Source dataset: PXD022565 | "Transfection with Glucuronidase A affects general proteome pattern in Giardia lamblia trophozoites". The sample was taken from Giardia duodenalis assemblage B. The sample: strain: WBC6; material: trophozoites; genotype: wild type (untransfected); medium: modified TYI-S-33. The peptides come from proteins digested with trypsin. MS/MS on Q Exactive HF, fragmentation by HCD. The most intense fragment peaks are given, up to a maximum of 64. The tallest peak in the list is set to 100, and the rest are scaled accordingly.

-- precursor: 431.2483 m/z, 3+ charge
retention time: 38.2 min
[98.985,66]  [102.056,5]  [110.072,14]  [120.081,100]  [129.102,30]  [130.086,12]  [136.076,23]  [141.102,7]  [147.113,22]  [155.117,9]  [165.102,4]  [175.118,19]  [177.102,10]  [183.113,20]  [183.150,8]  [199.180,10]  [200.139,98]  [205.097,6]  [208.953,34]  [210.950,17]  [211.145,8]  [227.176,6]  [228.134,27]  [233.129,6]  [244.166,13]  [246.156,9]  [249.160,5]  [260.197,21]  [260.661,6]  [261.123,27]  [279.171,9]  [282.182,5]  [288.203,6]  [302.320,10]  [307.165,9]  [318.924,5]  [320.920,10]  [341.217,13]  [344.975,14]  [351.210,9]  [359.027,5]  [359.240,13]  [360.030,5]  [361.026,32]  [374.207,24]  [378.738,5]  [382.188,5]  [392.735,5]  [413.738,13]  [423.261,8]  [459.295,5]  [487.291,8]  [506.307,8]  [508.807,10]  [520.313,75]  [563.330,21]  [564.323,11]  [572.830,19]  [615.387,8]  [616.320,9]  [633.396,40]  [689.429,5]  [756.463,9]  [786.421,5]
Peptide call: FQRPSLGFLAR
How sure: very strong, 99%
Mods: none
Elemental formula: C60H94N18O14
Precursor mass error: +2.6 ppm
Explained intensity: 21%
Protein: Uncharacterized protein (QR46_0750, A0A132NYQ7)
Position in protein: 6-16
Taxon: Giardia duodenalis
Order taken from the database: R3-S5
What each peak is:
  175.118 y1
  246.156 y2
  359.240 y3
  506.307 y4
  563.330 y5
  508.807 y9++
  572.830 y10++
  616.320 b5
  786.421 b7
  564.323 y10-NH3++
  120.081 Imm-F
Probably mixed in: NLLPYIK (2+), giving y1 147.113, b2 228.134, y2 260.197, b3 341.217, y3 423.261, y4 520.313, y5 633.396